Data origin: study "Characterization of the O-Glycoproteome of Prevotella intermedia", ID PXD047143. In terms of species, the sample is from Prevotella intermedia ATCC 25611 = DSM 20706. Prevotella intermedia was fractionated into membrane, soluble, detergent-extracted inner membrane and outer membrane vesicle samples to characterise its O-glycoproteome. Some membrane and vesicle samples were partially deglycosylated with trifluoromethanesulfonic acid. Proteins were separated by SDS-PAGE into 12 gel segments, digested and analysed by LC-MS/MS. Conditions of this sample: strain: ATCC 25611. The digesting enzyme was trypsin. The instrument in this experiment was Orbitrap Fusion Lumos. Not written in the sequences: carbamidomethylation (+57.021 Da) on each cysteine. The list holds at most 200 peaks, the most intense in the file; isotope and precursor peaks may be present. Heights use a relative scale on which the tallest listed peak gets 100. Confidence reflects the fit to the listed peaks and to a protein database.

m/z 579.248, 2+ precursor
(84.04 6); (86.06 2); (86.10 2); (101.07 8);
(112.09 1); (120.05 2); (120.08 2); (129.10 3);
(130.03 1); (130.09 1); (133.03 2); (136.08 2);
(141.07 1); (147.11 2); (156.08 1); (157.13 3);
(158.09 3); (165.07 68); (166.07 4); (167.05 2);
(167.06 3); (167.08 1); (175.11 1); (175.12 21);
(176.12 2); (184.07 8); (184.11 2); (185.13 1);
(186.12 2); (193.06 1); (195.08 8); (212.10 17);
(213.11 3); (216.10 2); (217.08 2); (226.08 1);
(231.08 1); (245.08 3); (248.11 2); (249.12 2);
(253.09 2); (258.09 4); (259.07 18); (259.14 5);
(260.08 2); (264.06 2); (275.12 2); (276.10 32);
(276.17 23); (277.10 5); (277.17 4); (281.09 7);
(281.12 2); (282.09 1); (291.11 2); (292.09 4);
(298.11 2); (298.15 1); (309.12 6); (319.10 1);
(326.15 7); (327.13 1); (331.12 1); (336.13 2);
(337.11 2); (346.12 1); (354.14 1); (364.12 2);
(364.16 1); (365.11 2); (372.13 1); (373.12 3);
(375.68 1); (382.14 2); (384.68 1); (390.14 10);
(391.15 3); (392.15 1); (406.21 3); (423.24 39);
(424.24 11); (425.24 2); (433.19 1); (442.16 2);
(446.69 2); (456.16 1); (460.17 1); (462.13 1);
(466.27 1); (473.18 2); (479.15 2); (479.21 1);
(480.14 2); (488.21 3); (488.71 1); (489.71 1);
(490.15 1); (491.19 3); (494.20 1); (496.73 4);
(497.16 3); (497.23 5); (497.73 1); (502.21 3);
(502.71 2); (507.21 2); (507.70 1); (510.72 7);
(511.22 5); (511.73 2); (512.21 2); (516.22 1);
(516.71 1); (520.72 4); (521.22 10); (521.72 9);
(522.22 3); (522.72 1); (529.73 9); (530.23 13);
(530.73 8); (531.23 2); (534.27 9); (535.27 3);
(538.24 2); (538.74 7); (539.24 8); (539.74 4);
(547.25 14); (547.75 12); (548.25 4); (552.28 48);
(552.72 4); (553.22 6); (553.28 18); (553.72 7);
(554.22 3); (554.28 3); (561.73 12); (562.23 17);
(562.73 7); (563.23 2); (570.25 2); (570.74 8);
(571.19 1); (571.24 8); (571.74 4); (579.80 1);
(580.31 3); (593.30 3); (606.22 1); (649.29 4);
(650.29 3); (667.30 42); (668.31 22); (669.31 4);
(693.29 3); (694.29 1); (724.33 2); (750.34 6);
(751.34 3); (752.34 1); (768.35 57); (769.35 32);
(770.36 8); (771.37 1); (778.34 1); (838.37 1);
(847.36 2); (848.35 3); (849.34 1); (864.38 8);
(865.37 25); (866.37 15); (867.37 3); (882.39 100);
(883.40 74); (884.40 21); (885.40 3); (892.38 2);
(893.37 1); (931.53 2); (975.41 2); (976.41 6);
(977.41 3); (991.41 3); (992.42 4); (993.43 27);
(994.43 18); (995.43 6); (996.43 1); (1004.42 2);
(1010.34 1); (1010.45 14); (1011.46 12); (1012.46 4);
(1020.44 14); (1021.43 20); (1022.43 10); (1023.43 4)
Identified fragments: y1+ +R = 175.12; y2+ +T = 276.17; y3+ +F = 423.24; y4+ +E = 552.28; y5+ +D = 667.30; y6+ +T = 768.35; y6++ = 384.68; y7+ +N = 882.39; y8+ +Q = 1010.45; b2+ +M[Oxidation]Q = 276.10; b3+ +N = 390.14; b4+ +T = 491.19; b5+ +D = 606.22; y1-NH3+ = 158.09; y2-NH3+ = 259.14; y3-NH3+ = 406.21; y4-H2O+ = 534.27; y5-H2O+ = 649.29; y6-H2O+ = 750.34; y6-H2O++ = 375.68; y7-H2O+ = 864.38; y7-NH3+ = 865.37; y7-NH3++ = 433.19; y8-NH3+ = 993.43; y8-H2O++ = 496.73; b2-CH4SO+ = 212.10; b2-H2O+ = 258.09; b2-NH3+ = 259.07; b3-CH4SO+ = 326.15; b3-H2O+ = 372.13; b3-NH3+ = 373.12; b4-H2O+ = 473.18; a1+ = 120.05; a2+ = 248.11; precursor-CH4SO++ = 547.25; precursor-H2O++ = 570.25; precursor-NH3++ = 570.74; int NT = 216.10; int TD = 217.08; int DE = 245.08; int FT = 249.12; int NTD = 331.12; int TDE = 346.12; int NTDE = 460.17; imm(E-H2O) = 84.04; imm(Q) = 101.07; imm(R-NH3) = 112.09; imm(F) = 120.08; y1+ 13C = 176.12; b2-CH4SO+ 13C = 213.11; b2-NH3+ 13C = 260.08; b2+ 13C = 277.10; y2+ 13C = 277.17; b3+ 13C = 391.15; b3+ 13C2 = 392.15; y3+ 13C = 424.24; y3+ 13C2 = 425.24; y4-H2O+ 13C = 535.27; precursor-CH4SO++ 13C = 547.75; precursor-CH4SO++ 13C2 = 548.25; y4+ 13C = 553.28; y4+ 13C2 = 554.28; precursor-NH3++ 13C = 571.24; precursor-NH3++ 13C2 = 571.74; y5+ 13C = 668.31; y5+ 13C2 = 669.31; y6-H2O+ 13C = 751.34; y6+ 13C = 769.35; y6+ 13C2 = 770.36; y6+ 13C3 = 771.37; y7-NH3+ 13C = 866.37; y7-NH3+ 13C2 = 867.37; y7+ 13C = 883.40; y7+ 13C2 = 884.40; y7+ 13C3 = 885.40; y8-NH3+ 13C = 994.43; y8-NH3+ 13C2 = 995.43; y8-NH3+ 13C3 = 996.43; y8+ 13C = 1011.46; y8+ 13C2 = 1012.46
Potential peptides:
#1 M[Oxidation]QNTDEFTR (confident)
Mods: oxidation on M1
Formula: C46H72N14O19S
Calculated mass: 1156.4819 Da
Intensity explained: 66%
Bond coverage: 8 of 8
Neutral mass: 1156.481 Da
Residues whose order the peaks leave open: none